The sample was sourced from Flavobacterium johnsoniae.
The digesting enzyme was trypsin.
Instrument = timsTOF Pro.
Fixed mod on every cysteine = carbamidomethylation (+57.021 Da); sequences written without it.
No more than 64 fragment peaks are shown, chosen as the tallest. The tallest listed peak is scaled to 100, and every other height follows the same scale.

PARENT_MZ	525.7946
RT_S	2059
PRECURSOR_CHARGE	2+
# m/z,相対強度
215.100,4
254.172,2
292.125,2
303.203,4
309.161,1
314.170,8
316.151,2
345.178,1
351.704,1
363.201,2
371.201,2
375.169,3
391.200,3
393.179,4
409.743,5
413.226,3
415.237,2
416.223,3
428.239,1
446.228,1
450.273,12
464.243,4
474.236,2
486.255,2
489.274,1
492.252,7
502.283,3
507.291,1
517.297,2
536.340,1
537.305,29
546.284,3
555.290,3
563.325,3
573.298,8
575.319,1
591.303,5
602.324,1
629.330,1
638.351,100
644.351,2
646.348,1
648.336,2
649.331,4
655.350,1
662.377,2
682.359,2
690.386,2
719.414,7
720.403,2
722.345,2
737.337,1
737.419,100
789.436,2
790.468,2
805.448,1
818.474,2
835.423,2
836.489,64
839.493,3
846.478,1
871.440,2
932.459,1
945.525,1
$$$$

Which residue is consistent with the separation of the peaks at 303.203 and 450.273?
The difference is 147.070, which corresponds to phenylalanine (F), residue mass 147.068.

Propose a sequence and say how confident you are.
DVVVTSFGVK, 99%

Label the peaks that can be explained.
215.100 [b2], 303.203 [y3], 314.170 [b3], 391.200 [int SFGV], 393.179 [int TSFG], 409.743 [y8-H2O++], 450.273 [y4], 537.305 [y5], 638.351 [y6], 719.414 [y7-H2O], 737.419 [y7], 818.474 [y8-H2O], 836.489 [y8]

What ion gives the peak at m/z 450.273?
Ion y4 is the peak at m/z 450.273: the last 4 residues (FGVK), charge 1+.